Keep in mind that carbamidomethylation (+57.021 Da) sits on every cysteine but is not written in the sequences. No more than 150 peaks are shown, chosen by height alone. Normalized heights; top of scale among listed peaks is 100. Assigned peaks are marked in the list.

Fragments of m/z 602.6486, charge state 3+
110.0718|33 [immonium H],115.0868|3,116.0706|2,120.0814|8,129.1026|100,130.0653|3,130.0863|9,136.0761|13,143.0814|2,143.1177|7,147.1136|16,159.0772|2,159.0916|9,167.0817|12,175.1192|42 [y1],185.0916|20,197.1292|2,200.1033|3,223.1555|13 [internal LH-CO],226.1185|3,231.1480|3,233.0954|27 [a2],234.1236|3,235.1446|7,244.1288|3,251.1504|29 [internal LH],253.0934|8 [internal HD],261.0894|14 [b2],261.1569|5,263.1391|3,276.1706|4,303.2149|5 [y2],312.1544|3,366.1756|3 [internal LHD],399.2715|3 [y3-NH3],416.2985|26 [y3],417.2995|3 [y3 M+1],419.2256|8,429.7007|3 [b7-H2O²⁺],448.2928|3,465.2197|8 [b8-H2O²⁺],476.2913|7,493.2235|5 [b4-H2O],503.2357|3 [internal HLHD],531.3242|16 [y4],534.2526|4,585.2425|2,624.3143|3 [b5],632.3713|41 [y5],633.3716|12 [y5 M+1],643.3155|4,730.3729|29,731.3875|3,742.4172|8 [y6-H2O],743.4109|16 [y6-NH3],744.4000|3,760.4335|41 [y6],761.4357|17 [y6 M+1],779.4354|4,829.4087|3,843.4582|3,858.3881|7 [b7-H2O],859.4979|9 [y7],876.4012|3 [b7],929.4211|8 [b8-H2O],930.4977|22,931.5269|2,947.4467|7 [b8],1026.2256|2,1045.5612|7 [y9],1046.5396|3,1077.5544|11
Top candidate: EMLHLHDAVQTDLKR
Match confidence: 0.99
Chemical formula: C77H128N24O24S
Calculated monoisotopic mass: 1804.9254 Da
Mass error: -0.8 ppm
Matched intensity: 54%
Bonds covered: 11 of 14
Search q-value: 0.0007
Observed mass: 1804.924 Da

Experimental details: Proteolysis was carried out with trypsin. What were the spectra measured on? Q Exactive.